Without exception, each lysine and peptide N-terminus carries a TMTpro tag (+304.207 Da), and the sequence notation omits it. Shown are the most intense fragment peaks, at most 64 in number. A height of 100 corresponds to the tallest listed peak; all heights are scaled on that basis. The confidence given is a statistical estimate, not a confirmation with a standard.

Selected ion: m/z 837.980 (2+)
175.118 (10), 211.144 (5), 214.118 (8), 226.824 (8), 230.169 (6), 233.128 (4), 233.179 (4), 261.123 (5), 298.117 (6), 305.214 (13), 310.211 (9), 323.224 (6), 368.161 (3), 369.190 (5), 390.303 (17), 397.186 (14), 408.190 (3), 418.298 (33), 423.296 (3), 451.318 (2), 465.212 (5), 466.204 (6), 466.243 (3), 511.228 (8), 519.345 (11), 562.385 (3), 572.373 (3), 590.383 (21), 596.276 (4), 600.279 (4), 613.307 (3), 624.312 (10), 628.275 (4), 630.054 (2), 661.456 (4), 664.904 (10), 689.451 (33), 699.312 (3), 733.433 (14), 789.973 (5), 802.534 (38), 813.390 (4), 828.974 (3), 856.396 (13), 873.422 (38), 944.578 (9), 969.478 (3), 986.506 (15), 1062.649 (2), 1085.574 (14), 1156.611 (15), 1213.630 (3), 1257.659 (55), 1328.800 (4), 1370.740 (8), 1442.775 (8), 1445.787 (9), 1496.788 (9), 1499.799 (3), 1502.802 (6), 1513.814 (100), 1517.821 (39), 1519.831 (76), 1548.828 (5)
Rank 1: ITAVIPYFGYAR
Probability: 99%
Elemental formula: C75[13C]7H124N16[15N]2O19
Source protein: Ribose-phosphate pyrophosphokinase (prs, A0A150WM89)
Position in protein: 86-97
Organism: Bdellovibrio bacteriovorus
Measured neutral mass: 1673.945 Da
Residues whose order the peaks leave open: P6-Y7, G9-A11
Matched peaks:
175.118 10 y1
211.144 5 internal-IP
214.118 8 n/a
226.824 8 n/a
230.169 6 n/a
233.128 4 internal-PY-CO
233.179 4 n/a
261.123 5 internal-PY
298.117 6 n/a
305.214 13 intact tag
310.211 9 internal-VIP
323.224 6 n/a
368.161 3 internal-YFG
369.190 5 n/a
390.303 17 a1
397.186 14 n/a
408.190 3 internal-PYF
418.298 33 b1
423.296 3 n/a
451.318 2 n/a
465.212 5 internal-PYFG
466.204 6 n/a
466.243 3 y4
511.228 8 n/a
519.345 11 b2
562.385 3 a3
572.373 3 b3-H2O
590.383 21 b3
596.276 4 y5-NH3
600.279 4 n/a
613.307 3 y5
624.312 10 n/a
628.275 4 internal-PYFGY
630.054 2 n/a
661.456 4 a4
664.904 10 n/a
689.451 33 b4
699.312 3 internal-PYFGYA
733.433 14 n/a
789.973 5 n/a
802.534 38 b5
813.390 4 n/a
828.974 3 prec-H2O++
856.396 13 y7-NH3
873.422 38 y7
944.578 9 n/a
969.478 3 y8-NH3
986.506 15 y8
1062.649 2 b7
1085.574 14 y9
1156.611 15 y10
1213.630 3 n/a
1257.659 55 y11
1328.800 4 n/a
1370.740 8 n/a
1442.775 8 n/a
1445.787 9 n/a
1496.788 9 n/a
1499.799 3 n/a
1502.802 6 n/a
1513.814 100 n/a
1517.821 39 n/a
1519.831 76 n/a
1548.828 5 n/a

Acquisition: Protease for the digest: trypsin. Instrument for these spectra: Orbitrap Fusion Lumos.